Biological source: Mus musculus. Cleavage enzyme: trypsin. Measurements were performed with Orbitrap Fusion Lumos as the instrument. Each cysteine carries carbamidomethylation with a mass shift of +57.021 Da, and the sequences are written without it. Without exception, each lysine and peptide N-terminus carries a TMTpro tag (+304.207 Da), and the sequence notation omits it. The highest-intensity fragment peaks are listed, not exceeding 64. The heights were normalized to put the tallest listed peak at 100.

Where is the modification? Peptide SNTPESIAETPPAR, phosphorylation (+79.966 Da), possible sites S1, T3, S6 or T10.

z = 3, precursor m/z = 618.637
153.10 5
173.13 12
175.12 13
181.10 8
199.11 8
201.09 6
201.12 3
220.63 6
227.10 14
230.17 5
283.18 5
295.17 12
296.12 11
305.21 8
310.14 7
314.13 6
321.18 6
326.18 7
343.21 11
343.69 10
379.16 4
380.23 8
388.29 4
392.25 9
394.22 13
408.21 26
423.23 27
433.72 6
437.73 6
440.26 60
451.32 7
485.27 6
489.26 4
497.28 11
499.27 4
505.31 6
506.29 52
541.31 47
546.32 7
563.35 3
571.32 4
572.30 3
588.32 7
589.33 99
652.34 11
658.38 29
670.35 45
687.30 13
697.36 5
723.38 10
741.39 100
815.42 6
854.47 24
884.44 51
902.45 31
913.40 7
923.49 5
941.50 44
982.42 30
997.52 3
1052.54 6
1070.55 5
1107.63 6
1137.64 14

So it is T3: SNT[Phospho]PESIAETPPAR. The fragment evidence, b1 at 392.25 and b2 at 506.29, agrees with T3 but not with S1. The fragment evidence, b3 at 687.30, b5 at 913.40 and y9 at 941.50, agrees with T3 but not with S6. Compatible with y5 at 541.31, y6 at 670.35 and y7 at 741.39: T3. Not compatible: T10.

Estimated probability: 99%
Peak labels: 173.13 is int. SI-CO, 175.12 is y1, 181.10 is int. TP-H2O, 199.11 is int. TP, 201.09 is int. AE, 201.12 is int. SI, 220.63 is y4++, 227.10 is int. PE, 296.12 is int. PES-H2O, 305.21 is intact tag, 314.13 is int. PES, 326.18 is y3-NH3, 343.21 is y3, 392.25 is b1, 423.23 is y4-NH3, 440.26 is y4, 489.26 is b2-NH3, 506.29 is b2, 541.31 is y5, 589.33 is b3-H3PO4, 652.34 is y6-H2O, 670.35 is y6, 687.30 is b3, 723.38 is y7-H2O, 741.39 is y7, 815.42 is b5-H3PO4, 854.47 is y8, 902.45 is b6-H3PO4, 913.40 is b5, 923.49 is y9-H2O, 941.50 is y9, 982.42 is b6-H2O, 1052.54 is y10-H2O, 1070.55 is y10